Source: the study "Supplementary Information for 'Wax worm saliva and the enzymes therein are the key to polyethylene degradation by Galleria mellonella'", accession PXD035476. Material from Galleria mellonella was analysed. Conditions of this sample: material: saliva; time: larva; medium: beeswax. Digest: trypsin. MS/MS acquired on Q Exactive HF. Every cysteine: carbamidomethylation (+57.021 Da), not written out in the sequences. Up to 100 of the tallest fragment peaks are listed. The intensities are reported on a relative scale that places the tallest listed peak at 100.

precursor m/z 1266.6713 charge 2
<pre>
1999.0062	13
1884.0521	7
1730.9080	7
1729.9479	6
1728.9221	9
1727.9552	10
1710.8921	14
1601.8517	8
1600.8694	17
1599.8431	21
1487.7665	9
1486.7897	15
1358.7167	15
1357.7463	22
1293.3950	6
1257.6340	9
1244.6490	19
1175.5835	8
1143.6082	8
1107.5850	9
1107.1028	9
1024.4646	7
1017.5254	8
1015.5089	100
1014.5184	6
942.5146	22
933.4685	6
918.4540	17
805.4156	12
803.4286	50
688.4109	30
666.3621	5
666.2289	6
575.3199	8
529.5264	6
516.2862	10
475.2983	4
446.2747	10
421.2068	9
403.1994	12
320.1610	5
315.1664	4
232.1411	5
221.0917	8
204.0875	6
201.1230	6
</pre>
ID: GYVTIDGVQLELTKPN(deam)DIETLGR
Posterior probability: 99%
PTMs: deamidation on N16
Calculated mass: 2531.3119 Da
Intensity explained: 74%
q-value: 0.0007
Measured neutral mass: 2531.328 Da
Order not fixed by the main ion series: G1-Y2, G7-V8, T20-L21, G22-R23
Fragment matches: 232.1411 (y2); 446.2747 (y4); 575.3199 (y5); 688.4109 (y6); 803.4286 (y7); 918.4540 (y8); 1015.5089 (y9); 1143.6082 (y10); 1244.6490 (y11); 1357.7463 (y12); 1486.7897 (y13); 1599.8431 (y14); 942.5146 (y17 2+); 1999.0062 (y18); 1107.1028 (y20 2+); 221.0917 (b2); 320.1610 (b3); 421.2068 (b4); 805.4156 (b8); 933.4685 (b9); 1175.5835 (b11); 1710.8921 (y15-NH3); 403.1994 (b4-H2O); 516.2862 (b5-H2O); 1257.6340 (parent-H2O 2+); 201.1230 (internal VT)